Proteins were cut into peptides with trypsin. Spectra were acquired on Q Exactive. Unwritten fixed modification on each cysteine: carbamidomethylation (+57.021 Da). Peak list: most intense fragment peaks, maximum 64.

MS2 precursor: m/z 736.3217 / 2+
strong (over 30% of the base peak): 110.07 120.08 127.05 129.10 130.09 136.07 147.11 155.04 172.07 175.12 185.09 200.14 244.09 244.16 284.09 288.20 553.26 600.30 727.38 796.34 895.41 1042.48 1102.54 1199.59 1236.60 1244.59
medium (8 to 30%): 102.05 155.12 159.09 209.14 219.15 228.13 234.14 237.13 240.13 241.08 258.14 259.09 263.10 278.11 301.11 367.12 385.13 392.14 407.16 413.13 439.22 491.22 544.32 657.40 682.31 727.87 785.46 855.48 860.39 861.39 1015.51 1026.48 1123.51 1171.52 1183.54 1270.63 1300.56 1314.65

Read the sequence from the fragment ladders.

In neutral form, the 2+ precursor at m/z 736.3217 has a mass of 1470.629 Da.

With water plus a proton (19.018) as the starting point, the y ladder from the C-terminus reads:
y1 147.11: +128.09 = K
y3 439.22: +292.11 = a gap that may be E + Y (this step gives no order)
y4 553.26: +114.04 = N
y5 682.31: +129.05 = E
y6 796.34: +114.03 = N
y7 895.41: +99.07 = V
y8 1042.48: +147.07 = F
y9 1171.52: +129.04 = E
y10 1300.56: +129.04 = E
From the last y ion up to MH+: 171.08 = a gap that may be G + N (this step gives no order)

b ions, from the N-terminus, starting at a proton (1.007):
b2 172.07: +171.06 = a gap that may be G + N (this step gives no order)
b3 301.11: +129.04 = E

These singly charged ions give only part of the sequence: <gap 171.06>EEFVNEN<gap 292.11>K.

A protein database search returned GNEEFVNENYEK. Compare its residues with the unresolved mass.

171.06: GN, 171.064 by calculation
292.11: YE, 292.106 by calculation
Its calculated mass is 1470.626 Da, and the precursor gives 1470.629.

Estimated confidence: 99%
Explained peaks: y1 = 147.11; y3 = 439.22; y4 = 553.26; y5 = 682.31; y6 = 796.34; y7 = 895.41; y8 = 1042.48; y9 = 1171.52; y10 = 1300.56; b2 = 172.07; b3 = 301.11; y1-H2O = 129.10; y1-NH3 = 130.09; y2-H2O = 258.14; b2-NH3 = 155.04; b3-NH3 = 284.09; b4-NH3 = 413.13; int(ENY) = 407.16; E immonium = 102.05; F immonium = 120.08; Y immonium = 136.07